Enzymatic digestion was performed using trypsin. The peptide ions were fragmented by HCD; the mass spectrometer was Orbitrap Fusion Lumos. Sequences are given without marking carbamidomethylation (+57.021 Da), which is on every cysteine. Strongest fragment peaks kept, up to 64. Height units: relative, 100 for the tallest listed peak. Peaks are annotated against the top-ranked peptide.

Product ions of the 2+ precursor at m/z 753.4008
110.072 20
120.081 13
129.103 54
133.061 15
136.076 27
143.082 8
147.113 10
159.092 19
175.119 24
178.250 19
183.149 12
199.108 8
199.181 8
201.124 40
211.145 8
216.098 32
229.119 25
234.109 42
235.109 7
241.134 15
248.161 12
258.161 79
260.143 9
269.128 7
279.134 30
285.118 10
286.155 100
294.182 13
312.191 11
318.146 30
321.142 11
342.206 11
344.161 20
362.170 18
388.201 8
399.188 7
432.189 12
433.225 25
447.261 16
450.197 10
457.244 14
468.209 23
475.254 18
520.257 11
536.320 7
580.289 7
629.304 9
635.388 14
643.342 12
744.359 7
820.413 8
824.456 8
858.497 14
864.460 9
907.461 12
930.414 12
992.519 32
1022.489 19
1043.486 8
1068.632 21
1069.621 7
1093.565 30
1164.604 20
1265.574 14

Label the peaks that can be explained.
175.119 y1 +R, 536.320 y4 +YVV, 635.388 y5 +V, 864.460 y7 +ND, 992.519 y9 +GA, 1093.565 y10 +T, 1164.604 y11 +A, 229.119 b2 +DI, 342.206 b3 +L, 201.124 a2, 136.076 immonium Y

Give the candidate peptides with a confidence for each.
* DILATGANDVYVVR (confident)

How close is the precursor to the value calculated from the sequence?
The calculated value is m/z 753.4016, and the resulting error is -1.0 ppm.

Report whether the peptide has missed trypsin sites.
No, none.

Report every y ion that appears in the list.
y1, y4, y5, y7, y9, y10 and y11.

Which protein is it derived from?
Ribosome maturation factor RimM (rimM, Q2RJV5), residues 127 to 140 (other genes whose proteins hold it: 1).